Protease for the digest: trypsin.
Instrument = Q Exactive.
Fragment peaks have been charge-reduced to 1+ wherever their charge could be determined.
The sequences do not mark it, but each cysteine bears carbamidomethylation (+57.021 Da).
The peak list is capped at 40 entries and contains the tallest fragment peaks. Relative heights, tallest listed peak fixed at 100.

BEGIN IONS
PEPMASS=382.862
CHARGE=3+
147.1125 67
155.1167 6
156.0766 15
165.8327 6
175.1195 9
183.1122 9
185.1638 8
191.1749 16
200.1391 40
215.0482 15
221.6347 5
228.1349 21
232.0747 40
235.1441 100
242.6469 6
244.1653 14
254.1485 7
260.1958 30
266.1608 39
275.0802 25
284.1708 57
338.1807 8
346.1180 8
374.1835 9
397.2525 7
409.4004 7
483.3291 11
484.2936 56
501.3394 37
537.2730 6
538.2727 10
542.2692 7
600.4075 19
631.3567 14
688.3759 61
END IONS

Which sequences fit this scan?
ACNLGFSIHK
Match probability: 0.99
Competing matches: n/a

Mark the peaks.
[(147.1125, "y1 +K"), (284.1708, "y2 +H"), (397.2525, "y3 +I"), (242.6469, "y4^2+ +S"), (631.3567, "y5 +F"), (688.3759, "y6 +G"), (538.2727, "y9^2+ +CNL"), (232.0747, "b2 +AC"), (346.1180, "b3 +N"), (266.1608, "y2-H2O"), (200.1391, "internal-NL-CO"), (228.1349, "internal-NL"), (275.0802, "internal-CN"), (338.1807, "internal-SIH")]

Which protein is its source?
rRNA biogenesis protein RRP5 (let-716, Q18038), residues 1690 to 1699.